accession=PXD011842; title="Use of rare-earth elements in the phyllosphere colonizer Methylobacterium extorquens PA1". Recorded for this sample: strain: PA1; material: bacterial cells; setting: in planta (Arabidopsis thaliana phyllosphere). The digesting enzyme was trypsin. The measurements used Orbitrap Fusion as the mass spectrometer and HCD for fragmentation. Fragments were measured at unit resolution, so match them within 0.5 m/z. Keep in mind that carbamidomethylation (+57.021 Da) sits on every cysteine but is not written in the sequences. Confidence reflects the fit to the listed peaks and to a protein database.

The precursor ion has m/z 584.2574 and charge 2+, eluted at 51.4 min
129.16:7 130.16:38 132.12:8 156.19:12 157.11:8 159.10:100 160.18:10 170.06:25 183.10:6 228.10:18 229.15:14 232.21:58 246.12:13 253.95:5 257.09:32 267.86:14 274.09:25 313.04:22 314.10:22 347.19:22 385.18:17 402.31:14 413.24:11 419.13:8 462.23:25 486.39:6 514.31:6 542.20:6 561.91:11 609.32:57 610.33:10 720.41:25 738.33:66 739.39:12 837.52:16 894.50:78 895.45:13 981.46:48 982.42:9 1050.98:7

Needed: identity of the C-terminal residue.
Arginine (R)

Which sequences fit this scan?
WSGVEFDDGR
Probability correct: 99%
Other candidates: none found

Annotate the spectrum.
232.21 [y2] | 246.12 [a2] | 274.09 [b2] | 313.04 [b3-18] | 347.19 [y3] | 402.31 [a4] | 413.24 [b4-17] | 419.13 [y7^2] | 462.23 [y4] | 542.20 [b5-17] | 609.32 [y5] | 610.33 [y5 isotope] | 720.41 [y6-18] | 738.33 [y6] | 739.39 [y6 isotope] | 837.52 [y7] | 894.50 [y8] | 895.45 [y8 isotope] | 981.46 [y9] | 982.42 [y9 isotope]